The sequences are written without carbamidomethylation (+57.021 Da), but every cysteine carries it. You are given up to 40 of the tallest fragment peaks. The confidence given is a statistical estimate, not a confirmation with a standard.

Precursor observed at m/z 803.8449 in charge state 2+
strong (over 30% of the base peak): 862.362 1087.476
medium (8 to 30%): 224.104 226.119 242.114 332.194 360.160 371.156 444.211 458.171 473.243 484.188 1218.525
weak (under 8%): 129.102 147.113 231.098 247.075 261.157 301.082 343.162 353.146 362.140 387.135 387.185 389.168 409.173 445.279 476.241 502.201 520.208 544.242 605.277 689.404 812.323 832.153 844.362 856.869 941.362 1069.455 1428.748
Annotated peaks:
y1 +K: 147.113
y4 +AEE: 476.241
y5 +E: 605.277
y7 +PC: 862.362
y9 +PQ: 1087.476
y9++: 544.242
y10 +M: 1218.525
b4: 389.168
b5 +M: 520.208
y1-H2O: 129.102
y3-H2O: 387.185
y7-H2O: 844.362
y9-H2O: 1069.455
b3-H2O: 242.114
b4-H2O: 371.156
b5-H2O: 502.201
int(PQ): 226.119
int(TE): 231.098
int(TEM): 362.140
int(PCE): 387.135
int(PCEA): 458.171
Possible identities:
  GTTEMPQPCEAEEK (very likely, 90%)
Modified residues: only the fixed ones | Mass error: +6.3 ppm | Share of listed intensity explained: 70% | Bonds covered: 6 of 13 | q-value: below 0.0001 | Species: Mus musculus | Neutral mass: 1605.675 Da

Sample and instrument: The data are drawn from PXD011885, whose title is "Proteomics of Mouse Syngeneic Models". Sample source (organism): Mus musculus. Recorded for this sample: strain: EL4; tumor type: T cell lymphoma; extract: membrane-enriched fraction. Enzymatic digestion was performed using trypsin. The instrument was Q Exactive, and the fragmentation method was HCD.